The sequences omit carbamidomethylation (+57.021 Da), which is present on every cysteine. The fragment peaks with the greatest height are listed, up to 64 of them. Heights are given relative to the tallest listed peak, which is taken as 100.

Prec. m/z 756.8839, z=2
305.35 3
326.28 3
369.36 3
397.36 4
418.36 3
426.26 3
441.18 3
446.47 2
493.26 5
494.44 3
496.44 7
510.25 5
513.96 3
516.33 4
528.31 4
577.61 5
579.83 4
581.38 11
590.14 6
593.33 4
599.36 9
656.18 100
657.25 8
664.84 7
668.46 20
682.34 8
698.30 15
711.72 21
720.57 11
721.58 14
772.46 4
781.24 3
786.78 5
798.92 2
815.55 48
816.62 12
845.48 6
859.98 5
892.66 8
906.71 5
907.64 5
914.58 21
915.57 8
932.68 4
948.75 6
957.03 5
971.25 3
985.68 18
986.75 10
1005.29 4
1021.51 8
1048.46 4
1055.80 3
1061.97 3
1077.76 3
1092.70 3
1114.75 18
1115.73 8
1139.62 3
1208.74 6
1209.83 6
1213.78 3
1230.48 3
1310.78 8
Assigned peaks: {"305.35": "y3", "418.36": "y4", "510.25": "b5-H2O", "528.31": "b5", "581.38": "y5 or b6-H2O", "599.36": "b6", "656.18": "y12++", "668.46": "y6", "698.30": "b7", "815.55": "y7", "816.62": "y7 isotope", "845.48": "b8", "914.58": "y8", "915.57": "y8 isotope", "985.68": "y9", "986.75": "y9 isotope", "1114.75": "y10", "1115.73": "y10 isotope", "1208.74": "b11", "1213.78": "y11", "1310.78": "y12"}
Suggested sequence: N[Deamidated]SPVEAVFSYLTGK
Estimated probability: 0.98
Alternative assignments: none in contention
Chemical formula: C69H105N15O23
Monoisotopic mass: 1511.7508 Da
Mass error: +1.6 ppm
Explained intensity: 60%
Bond coverage: 9 of 13
Protein: Nuclear pore complex protein Nup98-Nup96 (NUP98, P52948)
Position in protein: 1328-1341
Precursor neutral mass: 1511.753 Da
Order taken from the database: N1-S2, S9-Y10, T12-K14

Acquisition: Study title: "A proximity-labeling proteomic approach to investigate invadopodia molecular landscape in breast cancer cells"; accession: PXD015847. This sample is of Homo sapiens origin. Experimental condition: strain: MDA-MB-231; material: cells; extract: avidin pulldown of biotinylated proteins. Enzymatic digestion was performed using trypsin. Spectrometer: LTQ Orbitrap Velos. The fragment scans are low resolution (about ±0.5 m/z).